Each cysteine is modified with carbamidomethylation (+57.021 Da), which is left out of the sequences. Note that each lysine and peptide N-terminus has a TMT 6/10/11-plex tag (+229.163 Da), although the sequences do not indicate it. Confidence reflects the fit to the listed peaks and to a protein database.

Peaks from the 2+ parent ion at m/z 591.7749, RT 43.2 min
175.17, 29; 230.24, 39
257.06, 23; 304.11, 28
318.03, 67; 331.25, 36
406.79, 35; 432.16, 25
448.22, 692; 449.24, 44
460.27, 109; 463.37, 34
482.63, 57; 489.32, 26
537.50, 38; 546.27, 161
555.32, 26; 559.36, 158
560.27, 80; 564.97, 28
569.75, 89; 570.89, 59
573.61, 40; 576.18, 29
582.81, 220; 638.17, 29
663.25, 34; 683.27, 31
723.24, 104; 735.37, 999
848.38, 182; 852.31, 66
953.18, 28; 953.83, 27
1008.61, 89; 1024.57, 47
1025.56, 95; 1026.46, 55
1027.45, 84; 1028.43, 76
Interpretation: TECDICR - confident
Elemental formula: C43[13C]4H80N13[15N]O17S2
Precursor mass error: -1.6 ppm
Matched intensity: 68%
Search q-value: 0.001
Source protein: Run domain Beclin-1 interacting and cysteine-rich containing protein (PAPYR_7236, A0ABQ8UDF6)
Position in protein: 1210-1216
Organism: Paratrimastix pyriformis
Stretches of unproven order: C3-D4
What each peak is: y(1) 175.17, y(3) 448.22, y(5) 723.24, y(6) 852.31, b(1) 331.25, b(2) 460.27, b(4) 735.37, b(5) 848.38, b(6) 1008.61, y(2)-NH3 318.03, y(4)-NH3 546.27, precursor-H2O++ 582.81, y(3) isotope 449.24

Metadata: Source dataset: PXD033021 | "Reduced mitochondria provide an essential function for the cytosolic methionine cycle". Organism: Paratrimastix pyriformis. Recorded for this sample: material: cells; tmt channels: differential centrifugation subcellular fractions (LOPIT). Protein cleavage by trypsin. Data were collected with CID fragmentation on Orbitrap Fusion. Fragment m/z values are accurate only to about 0.5.